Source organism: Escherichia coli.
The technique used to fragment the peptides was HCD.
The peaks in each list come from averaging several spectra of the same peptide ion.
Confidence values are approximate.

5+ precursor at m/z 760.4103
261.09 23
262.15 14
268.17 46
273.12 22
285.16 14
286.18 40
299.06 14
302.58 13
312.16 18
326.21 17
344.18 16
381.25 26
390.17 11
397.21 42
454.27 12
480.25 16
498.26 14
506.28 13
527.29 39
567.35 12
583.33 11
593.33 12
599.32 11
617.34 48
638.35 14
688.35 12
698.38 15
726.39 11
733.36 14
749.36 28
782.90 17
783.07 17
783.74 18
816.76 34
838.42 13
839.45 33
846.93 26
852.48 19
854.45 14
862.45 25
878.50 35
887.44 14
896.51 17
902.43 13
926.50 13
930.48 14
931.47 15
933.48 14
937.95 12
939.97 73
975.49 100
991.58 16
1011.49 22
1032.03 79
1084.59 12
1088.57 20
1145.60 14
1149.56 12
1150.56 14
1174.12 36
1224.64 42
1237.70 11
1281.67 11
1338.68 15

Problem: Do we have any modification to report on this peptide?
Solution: Nope.

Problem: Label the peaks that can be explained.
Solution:
617.34 y5
1084.59 y9
733.36 y12++
782.90 y13++
846.93 y14++
939.97 y15++
975.49 y16++
1032.03 y17++
688.35 y17+++
1088.57 y18++
1145.60 y19++
1174.12 y20++
783.07 y20+++
1224.64 y21++
816.76 y21+++
854.45 y22+++
1338.68 y23++
930.48 y24+++
286.18 b3
567.35 b6
896.51 b9
1237.70 b12
838.42 y14-NH3++
931.47 y15-NH3++
268.17 b3-H2O
381.25 b4-H2O
878.50 b9-H2O
991.58 b10-H2O
273.12 int(TGN)
285.16 int(GNL)
312.16 int(PVD)
397.21 int(PALD)
498.26 int(PALDT)

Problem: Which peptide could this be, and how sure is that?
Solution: LATLPALDTLLDITGNLLAWQVEHDRPVDGHYLK (confidence 99%)

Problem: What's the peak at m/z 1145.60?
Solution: You are looking at y19++ at m/z 1145.60, which corresponds to the last 19 residues (NLLAWQVEHDRPVDGHYLK), charge 2+.

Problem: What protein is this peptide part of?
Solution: Transcriptional repressor PifC (pifC, P10030), residues 101 to 134.

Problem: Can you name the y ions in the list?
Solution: y5, y9, y12, y13, y14, y15, y16, y17, y18, y19, y20, y21, y22, y23 and y24.

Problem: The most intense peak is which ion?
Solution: mz=975.49; ion=y16++; description=the last 16 residues (AWQVEHDRPVDGHYLK), charge 2+